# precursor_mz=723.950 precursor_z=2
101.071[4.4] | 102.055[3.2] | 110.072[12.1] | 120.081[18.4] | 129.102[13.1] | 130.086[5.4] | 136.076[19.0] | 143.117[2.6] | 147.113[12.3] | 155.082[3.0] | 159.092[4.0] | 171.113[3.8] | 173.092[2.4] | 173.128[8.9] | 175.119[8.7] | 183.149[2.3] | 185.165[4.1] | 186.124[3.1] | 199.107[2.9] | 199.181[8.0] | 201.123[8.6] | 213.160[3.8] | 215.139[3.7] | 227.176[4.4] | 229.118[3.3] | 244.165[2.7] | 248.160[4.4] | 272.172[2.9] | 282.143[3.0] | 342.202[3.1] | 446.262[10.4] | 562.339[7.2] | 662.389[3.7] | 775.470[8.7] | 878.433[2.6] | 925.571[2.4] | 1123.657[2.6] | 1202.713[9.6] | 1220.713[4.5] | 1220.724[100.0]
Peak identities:
mz,ion
147.113,y1
248.160,y2
446.262,y4
925.571,y9
562.339,y11++
1220.724,y12
227.176,b2
129.102,y1-H2O
130.086,y1-NH3
1202.713,y12-H2O
199.181,a2
155.082,internal GP
171.113,internal PT-CO
185.165,internal IV-CO
199.107,internal PT
213.160,internal IV
Shortlist: {"ILPPTGPIVIPTTK": 0.90}
Mods: none; Calculated monoisotopic mass: 1445.8858 Da; Cleavages seen: 6 of 13; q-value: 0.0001; From protein: Myomesin-2 isoform X1 (myom2b, A0AC58H3X5); Protein's organism: Danio rerio; Neutral mass: 1445.885 Da

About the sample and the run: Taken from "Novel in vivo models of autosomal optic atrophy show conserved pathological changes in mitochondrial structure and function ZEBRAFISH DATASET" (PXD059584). Source species: Danio rerio. The sample: material: larval heads. The digest was prepared with trypsin. Recorded on Q Exactive. Note that fragments of known charge are reported as if singly charged.